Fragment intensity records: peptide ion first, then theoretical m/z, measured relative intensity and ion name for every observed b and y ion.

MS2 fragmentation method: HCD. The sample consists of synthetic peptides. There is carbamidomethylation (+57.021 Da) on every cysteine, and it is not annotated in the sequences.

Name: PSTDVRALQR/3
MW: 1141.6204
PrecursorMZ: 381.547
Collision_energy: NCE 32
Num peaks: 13
175.1190 23 y1
185.0921 4 b2
303.1775 2 y2
322.2036 2 y5(2+)
371.7378 100 y6(2+)
401.1667 5 b4
416.2616 3 y3
420.7323 1 b8(2+)
429.2512 4 y7(2+)
479.7751 9 y8(2+)
487.2987 12 y4
523.2911 63 y9(2+)
840.4574 4 b8

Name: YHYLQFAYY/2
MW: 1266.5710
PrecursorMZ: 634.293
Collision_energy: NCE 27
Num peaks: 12
182.0812 55 y1
301.1295 11 b2
345.1445 55 y2
353.1714 2 b5(2+)
426.7056 7 b6(2+)
462.2242 13 b7(2+)
464.1928 13 b3
577.2769 7 b4
705.3355 24 b5
852.4039 34 b6
923.4410 100 b7
1086.5044 31 b8

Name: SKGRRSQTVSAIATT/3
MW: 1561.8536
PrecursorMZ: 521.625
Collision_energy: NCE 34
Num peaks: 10
120.0655 38 y1
221.1132 21 y2
451.2518 1 b8(2+)
500.7859 2 b9(2+)
544.3020 8 b10(2+)
579.8206 85 b11(2+)
636.3625 97 b12(2+)
671.8811 100 b13(2+)
672.3900 65 b6
722.4050 13 b14(2+)

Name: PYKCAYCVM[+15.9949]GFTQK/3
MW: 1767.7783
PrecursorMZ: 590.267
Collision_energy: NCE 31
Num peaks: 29
147.1128 26 y1
195.1128 2 b3(2+)
261.1234 21 b2
275.1714 17 y2
364.1758 9 y6(2+)
376.2191 40 y3
389.2183 16 b3
392.1783 12 b6(2+)
413.7100 10 y7(2+)
472.1937 26 b7(2+)
493.7253 3 y8(2+)
521.7279 7 b8(2+)
523.2875 9 y4
549.2490 14 b4
575.2570 2 y9(2+)
580.3090 96 y5
620.2861 23 b5
623.7563 2 b10(2+)
727.3444 100 y6
754.8384 20 y12(2+)
783.3494 25 b6
826.4128 49 y7
836.3701 19 y13(2+)
943.3801 22 b7
986.4434 33 y8
1042.4485 11 b8
1149.5067 9 y9
1220.5438 3 y10
1380.5745 6 y11

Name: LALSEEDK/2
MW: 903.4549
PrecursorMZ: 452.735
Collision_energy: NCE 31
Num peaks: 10
147.1128 8 y1
185.1284 51 b2
262.1397 27 y2
298.2125 1 b3
360.6742 2 y6(2+)
391.1823 16 y3
520.2249 15 y4
607.2570 70 y5
720.3410 100 y6
791.3781 63 y7

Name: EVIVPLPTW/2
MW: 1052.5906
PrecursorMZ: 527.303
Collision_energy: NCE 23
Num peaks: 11
205.0972 80 y1
229.1183 44 b2
306.1448 19 y2
342.2024 37 b3
403.1976 100 y3
441.2708 41 b4
538.3235 10 b5
613.3344 82 y5
651.4076 31 b6
712.4028 22 y6
849.5081 33 b8

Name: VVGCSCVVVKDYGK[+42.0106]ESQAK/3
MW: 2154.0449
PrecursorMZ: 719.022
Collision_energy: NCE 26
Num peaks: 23
147.1128 1 y1
199.1441 17 b2
256.1656 2 b3
433.2405 2 y4
562.2831 2 y5
598.3013 5 y10(2+)
647.8355 3 y11(2+)
663.2589 2 b6
697.3698 4 y12(2+)
746.9039 3 y13(2+)
762.3273 3 b7
789.4101 3 y7
826.9193 4 y14(2+)
861.3958 2 b8
870.4352 14 y15(2+)
950.4506 5 y16(2+)
952.4734 2 y8
978.9613 100 y17(2+)
1028.4955 10 y18(2+)
1067.5004 4 y9
1195.5953 4 y10
1294.6637 2 y11
1393.7322 1 y12

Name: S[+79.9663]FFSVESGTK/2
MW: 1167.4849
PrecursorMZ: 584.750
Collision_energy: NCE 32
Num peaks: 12
147.1128 26 y1
248.1605 5 y2
305.1819 5 y3
315.0740 5 b2
392.2140 21 y4
427.7163 3 y8(2+)
462.1425 5 b3
521.2566 19 y5
620.3250 22 y6
707.3570 100 y7
854.4254 41 y8
1001.4938 5 y9

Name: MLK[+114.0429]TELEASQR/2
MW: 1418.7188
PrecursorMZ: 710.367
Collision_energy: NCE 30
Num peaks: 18
175.1190 5 y1
245.1318 6 b2
303.1775 3 y2
390.2096 9 y3
461.2467 18 y4
487.2697 41 b3
588.3044 48 y9(2+)
590.2892 20 y5
644.8464 14 y10(2+)
703.3734 24 y6
717.3600 3 b5
830.4440 3 b6
832.4159 36 y7
933.4636 100 y8
959.4866 2 b7
1030.5238 1 b8
1175.6014 23 y9
1288.6855 2 y10

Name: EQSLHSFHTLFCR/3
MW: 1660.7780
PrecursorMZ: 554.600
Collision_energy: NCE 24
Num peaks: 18
175.1190 5 y1
258.1085 19 b2
345.1405 3 b3
348.6785 4 y5(2+)
417.2080 5 y6(2+)
458.2245 3 b4
482.2180 27 y3
483.7250 9 b8(2+)
490.7422 5 y7(2+)
534.2582 34 y8(2+)
595.3021 20 y4
602.7877 43 y9(2+)
659.3297 14 y10(2+)
682.3155 4 b6
696.3497 40 y5
702.8457 100 y11(2+)
766.8750 5 y12(2+)
1067.4905 4 b9

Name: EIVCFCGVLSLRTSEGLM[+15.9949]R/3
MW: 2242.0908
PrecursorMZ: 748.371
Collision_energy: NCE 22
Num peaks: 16
175.1190 4 y1
243.1339 23 b2
342.2024 8 b3
483.2453 3 y8(2+)
502.2330 3 b4
539.7873 4 y9(2+)
583.3033 16 y10(2+)
639.8453 15 y11(2+)
649.3014 2 b5
689.3796 3 y12(2+)
717.8903 28 y13(2+)
797.9056 48 y14(2+)
871.4398 77 y15(2+)
951.4551 100 y16(2+)
1000.9894 61 y17(2+)
1078.5060 3 b9

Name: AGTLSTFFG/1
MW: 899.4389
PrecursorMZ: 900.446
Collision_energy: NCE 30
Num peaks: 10
223.1077 55 y2
230.1135 100 b3
343.1976 54 b4
370.1761 19 y3
430.2296 24 b5
471.2238 8 y4
531.2773 14 b6
558.2559 5 y5
678.3457 12 b7
825.4141 8 b8

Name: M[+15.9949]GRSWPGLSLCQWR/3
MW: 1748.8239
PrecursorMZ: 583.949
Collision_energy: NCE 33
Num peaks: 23
175.1190 29 y1
317.6419 5 b5(2+)
325.1474 8 y4(2+)
361.1983 12 y2
366.1683 9 b6(2+)
381.6894 4 y5(2+)
394.6790 15 b7(2+)
448.1973 5 b4
451.2211 10 b8(2+)
489.2568 22 y3
494.7371 6 b9(2+)
558.7845 10 y9(2+)
634.2766 46 b5
649.2875 100 y4
762.3716 39 y5
788.3508 73 b7
801.9016 3 y13(2+)
849.4036 96 y6
901.4349 15 b8
988.4669 9 b9
1019.5091 17 y8
1101.5510 3 b10
1116.5619 5 y9